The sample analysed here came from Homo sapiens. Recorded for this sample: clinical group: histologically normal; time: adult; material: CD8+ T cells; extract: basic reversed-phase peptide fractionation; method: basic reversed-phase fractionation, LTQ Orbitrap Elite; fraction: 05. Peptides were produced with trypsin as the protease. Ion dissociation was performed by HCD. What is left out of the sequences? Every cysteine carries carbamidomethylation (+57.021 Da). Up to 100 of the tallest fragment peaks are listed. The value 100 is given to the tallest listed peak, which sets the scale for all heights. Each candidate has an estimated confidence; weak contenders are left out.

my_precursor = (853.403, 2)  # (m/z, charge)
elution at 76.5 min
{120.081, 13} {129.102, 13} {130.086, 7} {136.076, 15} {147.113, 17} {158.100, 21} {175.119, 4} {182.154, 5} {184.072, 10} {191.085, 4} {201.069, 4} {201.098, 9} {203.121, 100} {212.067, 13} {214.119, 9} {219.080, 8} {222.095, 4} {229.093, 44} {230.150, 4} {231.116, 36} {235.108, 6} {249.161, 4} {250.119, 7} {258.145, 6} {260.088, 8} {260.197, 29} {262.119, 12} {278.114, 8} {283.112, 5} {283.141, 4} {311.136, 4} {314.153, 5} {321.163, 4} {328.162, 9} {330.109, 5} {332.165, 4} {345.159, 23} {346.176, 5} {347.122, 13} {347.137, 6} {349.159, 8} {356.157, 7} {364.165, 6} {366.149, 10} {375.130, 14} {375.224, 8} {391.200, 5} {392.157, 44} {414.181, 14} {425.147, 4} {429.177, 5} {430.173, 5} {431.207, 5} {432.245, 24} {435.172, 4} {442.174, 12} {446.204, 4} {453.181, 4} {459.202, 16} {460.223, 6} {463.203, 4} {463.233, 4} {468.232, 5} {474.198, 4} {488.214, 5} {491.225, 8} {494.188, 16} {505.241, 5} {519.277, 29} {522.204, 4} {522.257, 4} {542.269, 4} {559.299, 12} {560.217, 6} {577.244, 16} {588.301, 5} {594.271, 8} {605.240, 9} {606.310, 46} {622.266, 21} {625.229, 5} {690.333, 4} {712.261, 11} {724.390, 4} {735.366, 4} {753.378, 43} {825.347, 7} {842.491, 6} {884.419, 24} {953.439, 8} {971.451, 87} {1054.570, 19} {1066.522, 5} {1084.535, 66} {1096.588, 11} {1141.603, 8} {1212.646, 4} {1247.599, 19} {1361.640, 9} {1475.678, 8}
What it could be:
- MVNNYISMFSSGDLK, 0.99
Elemental formula: C74H116N18O24S2
Calculated monoisotopic mass: 1704.7851 Da
Matched intensity: 72%
From protein: Dedicator of cytokinesis protein 10 (DOCK10, Q96BY6)
Protein positions: 1075-1089
Organism: Homo sapiens
Neutral mass: 1704.791 Da
Residues the ladder does not order: M1-V2
Matched peaks:
* 147.113 = y1
* 260.197 = y2
* 375.224 = y3
* 432.245 = y4
* 519.277 = y5
* 606.310 = y6
* 753.378 = y7
* 884.419 = y8
* 971.451 = y9
* 1084.535 = y10
* 1247.599 = y11
* 1361.640 = y12
* 1475.678 = y13
* 231.116 = b2
* 345.159 = b3
* 459.202 = b4
* 622.266 = b5
* 129.102 = y1-H2O
* 130.086 = y1-NH3
* 588.301 = y6-H2O
* 735.366 = y7-H2O
* 1066.522 = y10-H2O
* 442.174 = b4-NH3
* 605.240 = b5-NH3
* 203.121 = a2
* 431.207 = a4
* 594.271 = a5
* 191.085 = int(SM-CO)
* 201.069 = int(SM-H2O)
* 201.098 = int(NN-CO)
* 214.119 = int(VN)
* 219.080 = int(SM)
* 229.093 = int(NN)
* 235.108 = int(FS)
* 250.119 = int(NY-CO)
* 260.088 = int(SGD)
* 278.114 = int(NY)
* 314.153 = int(ISM-H2O)
* 328.162 = int(VNN)
* 332.165 = int(ISM)
* 347.122 = int(SSGD)
* 366.149 = int(SMF)
* 391.200 = int(NYI)
* 392.157 = int(NNY)
* 453.181 = int(SMFS)
* 491.225 = int(VNNY)
* 505.241 = int(NNYI)
* 120.081 = imm F
* 136.076 = imm Y